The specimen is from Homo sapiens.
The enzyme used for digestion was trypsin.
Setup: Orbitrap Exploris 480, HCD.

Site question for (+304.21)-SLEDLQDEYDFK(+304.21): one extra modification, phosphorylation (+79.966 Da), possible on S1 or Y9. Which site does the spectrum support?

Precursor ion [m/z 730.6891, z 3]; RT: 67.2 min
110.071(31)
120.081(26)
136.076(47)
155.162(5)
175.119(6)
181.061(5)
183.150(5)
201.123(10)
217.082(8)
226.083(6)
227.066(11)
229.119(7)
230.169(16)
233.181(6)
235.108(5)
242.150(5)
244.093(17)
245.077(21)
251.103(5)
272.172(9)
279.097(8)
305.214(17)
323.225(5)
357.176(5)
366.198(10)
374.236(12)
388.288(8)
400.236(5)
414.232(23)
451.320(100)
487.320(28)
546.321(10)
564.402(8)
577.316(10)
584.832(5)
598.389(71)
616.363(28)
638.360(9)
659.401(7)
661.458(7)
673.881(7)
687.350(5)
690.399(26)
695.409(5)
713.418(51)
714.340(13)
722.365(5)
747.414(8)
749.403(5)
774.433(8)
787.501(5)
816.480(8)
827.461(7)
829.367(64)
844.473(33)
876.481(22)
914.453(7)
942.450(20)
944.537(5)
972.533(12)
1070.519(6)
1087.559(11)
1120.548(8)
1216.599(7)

The site that agrees with b4 at 829.367, y4 at 876.481 and b5 at 942.450 is S1 and not Y9. (+304.21)-S(+79.97)LEDLQDEYDFK(+304.21), with S1 as the site.

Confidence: 99%
Peak annotations: y1 at 451.32; y2 at 598.39; y3 at 713.42; y4 at 876.48; y6 at 1120.55; b3 at 714.34; b4 at 829.37; b5 at 942.45; b6 at 1070.52; y3-18 at 695.41; b2-98 at 487.32; b3-98 at 616.36; b5-98 at 844.47; b6-98 at 972.53; b7-98 at 1087.56; b8-98 at 1216.60; a5 at 914.45; int. DL-28 at 201.12; int. ED-28 at 217.08; int. ED-18 at 227.07; int. DL at 229.12; int. LQ at 242.15; int. QD at 244.09; int. ED at 245.08; int. YD-28 at 251.10; int. YD at 279.10; int. DLQ at 357.18; immonium F at 120.08; immonium Y at 136.08; intact tag at 305.21